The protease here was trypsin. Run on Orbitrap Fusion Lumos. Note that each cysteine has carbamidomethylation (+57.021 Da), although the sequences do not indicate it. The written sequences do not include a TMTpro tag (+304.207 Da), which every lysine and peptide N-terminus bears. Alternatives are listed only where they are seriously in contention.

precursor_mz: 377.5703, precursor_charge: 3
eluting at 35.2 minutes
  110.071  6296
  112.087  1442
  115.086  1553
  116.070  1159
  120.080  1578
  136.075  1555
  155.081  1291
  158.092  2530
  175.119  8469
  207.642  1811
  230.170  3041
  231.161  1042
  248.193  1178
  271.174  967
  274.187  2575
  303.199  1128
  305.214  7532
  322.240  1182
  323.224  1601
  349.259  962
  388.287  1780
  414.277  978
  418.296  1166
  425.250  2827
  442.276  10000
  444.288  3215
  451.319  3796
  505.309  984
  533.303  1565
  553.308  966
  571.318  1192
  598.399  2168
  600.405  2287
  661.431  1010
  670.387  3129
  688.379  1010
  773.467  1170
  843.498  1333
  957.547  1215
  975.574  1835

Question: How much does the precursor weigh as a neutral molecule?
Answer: 1129.689 Da, found by subtracting 1.00728 from the m/z and multiplying the difference by 3.

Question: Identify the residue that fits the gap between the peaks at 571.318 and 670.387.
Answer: The difference is 99.069, which corresponds to valine (V), residue mass 99.068.

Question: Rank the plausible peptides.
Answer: RVEPGLR
Certainty: 99%

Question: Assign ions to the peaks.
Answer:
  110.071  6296 ?
  112.087  1442 immonium R-NH3
  115.086  1553 ?
  116.070  1159 ?
  120.080  1578 ?
  136.075  1555 ?
  155.081  1291 ?
  158.092  2530 y1-NH3
  175.119  8469 y1
  207.642  1811 ?
  230.170  3041 ?
  231.161  1042 b1^2+
  248.193  1178 ?
  271.174  967 y2-NH3
  274.187  2575 ?
  303.199  1128 ?
  305.214  7532 tag ion
  322.240  1182 ?
  323.224  1601 ?
  349.259  962 ?
  388.287  1780 ?
  414.277  978 ?
  418.296  1166 ?
  425.250  2827 y4-NH3
  442.276  10000 y4
  444.288  3215 ?
  451.319  3796 ?
  505.309  984 ?
  533.303  1565 ?
  553.308  966 y5-H2O
  571.318  1192 y5
  598.399  2168 ?
  600.405  2287 ?
  661.431  1010 a3
  670.387  3129 y6
  688.379  1010 ?
  773.467  1170 ?
  843.498  1333 b5
  957.547  1215 ?
  975.574  1835 ?